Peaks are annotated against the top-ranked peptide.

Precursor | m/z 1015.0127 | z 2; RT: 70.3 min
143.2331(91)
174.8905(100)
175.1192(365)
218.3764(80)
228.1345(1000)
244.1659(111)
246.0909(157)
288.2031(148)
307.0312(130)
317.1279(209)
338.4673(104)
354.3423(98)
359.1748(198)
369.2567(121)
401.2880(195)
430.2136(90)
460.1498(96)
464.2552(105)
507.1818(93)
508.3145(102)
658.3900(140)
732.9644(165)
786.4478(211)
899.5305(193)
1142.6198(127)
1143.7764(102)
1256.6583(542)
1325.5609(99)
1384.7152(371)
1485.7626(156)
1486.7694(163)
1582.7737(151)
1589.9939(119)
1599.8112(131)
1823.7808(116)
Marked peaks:
175.1192 → y1
288.2031 → y2
401.2880 → y3
658.3900 → y5
786.4478 → y6
899.5305 → y7
1142.6198 → y9
1256.6583 → y10
1384.7152 → y11
1485.7626 → y12
1599.8112 → y13
228.1345 → b2
359.1748 → b3
430.2136 → b4
1582.7737 → y13-NH3
246.0909 → internal NM
317.1279 → internal NMA
1486.7694 → y12 isotope
Plausible peptides:
1. LNMANTQNENLQQELLR, probability 0.99
Modified residues: none
Calculated mass: 2028.0058 Da
Precursor error: +2.5 ppm
Share of listed intensity explained: 71%
Cleavages seen: 13 of 16
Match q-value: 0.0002
Precursor neutral mass: 2028.011 Da
Order taken from the database: L1-N2, E9-N10, Q13-E14

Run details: The protease used was trypsin. Note that the instrument was Q Exactive.